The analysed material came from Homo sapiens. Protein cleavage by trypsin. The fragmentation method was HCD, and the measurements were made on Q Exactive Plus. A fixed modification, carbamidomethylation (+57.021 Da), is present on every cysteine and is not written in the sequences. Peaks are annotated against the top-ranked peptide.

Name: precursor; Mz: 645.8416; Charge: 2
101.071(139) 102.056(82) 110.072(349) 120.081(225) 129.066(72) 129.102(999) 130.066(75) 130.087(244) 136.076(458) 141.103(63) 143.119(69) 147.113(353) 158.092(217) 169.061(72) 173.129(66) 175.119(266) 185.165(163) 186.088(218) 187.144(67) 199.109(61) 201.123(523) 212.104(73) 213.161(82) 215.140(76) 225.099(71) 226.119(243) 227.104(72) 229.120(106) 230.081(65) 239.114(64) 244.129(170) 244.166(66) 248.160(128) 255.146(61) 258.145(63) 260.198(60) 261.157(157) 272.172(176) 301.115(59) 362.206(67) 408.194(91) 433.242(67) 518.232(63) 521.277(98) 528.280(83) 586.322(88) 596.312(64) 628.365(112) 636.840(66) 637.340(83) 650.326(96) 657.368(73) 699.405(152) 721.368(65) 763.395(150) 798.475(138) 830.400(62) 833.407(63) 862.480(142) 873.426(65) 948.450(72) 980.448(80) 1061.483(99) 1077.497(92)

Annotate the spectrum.
y1 +K 147.113
y2 +N 261.157
y3 +M[Oxidation] 408.194
y4 +L 521.277
y5 +E 650.326
y6 +L 763.395
y7 +V 862.480
b2 +NA 186.088
b3 +D 301.115
b5 +KV 528.280
y1-H2O 129.102
y1-NH3 130.087
y2-NH3 244.129
y5-CH4SO 586.322
y6-CH4SO 699.405
y7-CH4SO 798.475
b2-NH3 169.061
b8-H2O^2+ 433.242
a2 158.092
parent-H2O^2+ 636.840
E immonium 102.056
parent-H2O^2+ iso1 637.340

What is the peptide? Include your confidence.
NADKVLELM[Oxidation]NK (0.99)

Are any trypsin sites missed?
Missed sites: 1, after K4.

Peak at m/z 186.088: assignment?
The m/z 186.088 peak is b2, meaning the first 2 residues (NA), charge 1+.

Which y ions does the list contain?
y1, y2, y3, y4, y5, y6 and y7.

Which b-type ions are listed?
b2, b3 and b5.